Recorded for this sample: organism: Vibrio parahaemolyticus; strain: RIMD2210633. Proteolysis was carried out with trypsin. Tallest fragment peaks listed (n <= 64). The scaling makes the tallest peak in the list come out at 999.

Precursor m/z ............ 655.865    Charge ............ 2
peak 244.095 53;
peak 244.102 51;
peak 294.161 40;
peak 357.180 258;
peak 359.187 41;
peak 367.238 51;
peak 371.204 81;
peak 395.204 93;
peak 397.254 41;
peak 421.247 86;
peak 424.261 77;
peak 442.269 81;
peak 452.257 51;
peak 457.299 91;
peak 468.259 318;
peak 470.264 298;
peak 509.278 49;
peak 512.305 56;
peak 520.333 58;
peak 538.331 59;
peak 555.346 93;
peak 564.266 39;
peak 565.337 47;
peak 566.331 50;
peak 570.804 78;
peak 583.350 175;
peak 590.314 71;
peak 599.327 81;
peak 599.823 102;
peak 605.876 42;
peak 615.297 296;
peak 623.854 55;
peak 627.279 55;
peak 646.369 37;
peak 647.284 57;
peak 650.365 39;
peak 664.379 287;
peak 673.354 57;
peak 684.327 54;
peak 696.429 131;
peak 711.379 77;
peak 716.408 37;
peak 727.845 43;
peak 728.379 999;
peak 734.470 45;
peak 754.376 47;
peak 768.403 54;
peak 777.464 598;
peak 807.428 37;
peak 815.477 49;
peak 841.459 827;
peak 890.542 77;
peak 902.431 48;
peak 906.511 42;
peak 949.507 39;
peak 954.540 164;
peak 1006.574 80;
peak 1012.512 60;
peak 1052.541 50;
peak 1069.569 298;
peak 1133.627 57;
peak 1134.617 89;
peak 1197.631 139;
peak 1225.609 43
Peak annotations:
244.095	GAD internal
357.180	b4
371.204	y3
442.269	a5
452.257	b5-H2O
468.259	y4
470.264	b5
565.337	b6-H2O
570.804	y10²⁺
583.350	b6
590.314	y11-H2O²⁺
599.327	y11²⁺
599.823	y11²⁺ iso1
615.297	y5
664.379	y6-CH4SO
696.429	b7
728.379	y6
777.464	y7-CH4SO
841.459	y7
890.542	y8-CH4SO
954.540	y8
1052.541	y9-NH3
1069.569	y9
1133.627	y11-CH4SO
1197.631	y11
Putative IDs:
1. LGADLIIM(ox)PSHK, 99%
Elemental formula: C58H99N15O17S | Intensity explained: 72% | Bond coverage: 9 of 11 | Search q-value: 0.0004